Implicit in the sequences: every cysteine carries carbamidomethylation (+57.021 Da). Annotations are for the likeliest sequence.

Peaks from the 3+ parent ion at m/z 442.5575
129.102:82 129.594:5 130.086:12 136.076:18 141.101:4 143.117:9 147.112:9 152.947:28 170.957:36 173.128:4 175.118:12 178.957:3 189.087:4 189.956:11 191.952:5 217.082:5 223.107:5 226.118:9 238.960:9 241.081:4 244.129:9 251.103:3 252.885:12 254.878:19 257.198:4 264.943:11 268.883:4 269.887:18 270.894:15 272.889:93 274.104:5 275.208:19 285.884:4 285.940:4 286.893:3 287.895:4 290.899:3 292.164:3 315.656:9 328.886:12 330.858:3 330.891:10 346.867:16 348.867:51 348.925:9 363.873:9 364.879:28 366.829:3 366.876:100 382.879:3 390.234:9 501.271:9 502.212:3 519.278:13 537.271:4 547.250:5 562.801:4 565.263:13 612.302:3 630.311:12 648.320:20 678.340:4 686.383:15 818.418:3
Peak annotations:
| m/z | ion |
|---|---|
| 147.112 | y1 |
| 275.208 | y2 |
| 390.234 | y3 |
| 519.278 | y4 |
| 648.320 | y5 |
| 818.418 | y7 |
| 292.164 | b2 |
| 565.263 | b5 |
| 678.340 | b6 |
| 129.102 | y1-H2O |
| 130.086 | y1-NH3 |
| 257.198 | y2-H2O |
| 129.594 | y2-NH3^2 |
| 501.271 | y4-H2O |
| 630.311 | y5-H2O |
| 315.656 | y5-H2O^2 |
| 547.250 | b5-H2O |
| 136.076 | imm. Y |
Top candidate: KYSEGLEEDKK
Conf.: 99%
Mods: none
Formula: C57H92N14O22
Calculated monoisotopic mass: 1324.6511 Da
Precursor error: -0.3 ppm
Matched intensity: 28%
Source protein: Small ribosomal subunit protein uS3c (rps3, P56798)
Location: 28-38
Species: Arabidopsis thaliana
Measured neutral mass: 1324.651 Da

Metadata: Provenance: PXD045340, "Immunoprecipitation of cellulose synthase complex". Species of origin: Arabidopsis thaliana. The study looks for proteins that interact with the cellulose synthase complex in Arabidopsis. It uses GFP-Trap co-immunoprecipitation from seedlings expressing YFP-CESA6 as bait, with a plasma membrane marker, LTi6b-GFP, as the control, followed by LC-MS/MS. Sample conditions: material: seedlings; genotype: expressing LTi6b-GFP; treatment: control bait LTi6b-GFP; time: 10 days old; extract: GFP-Trap immunoprecipitation, on-bead trypsin digest. Enzyme: trypsin. Instrument and fragmentation method: Q Exactive, HCD.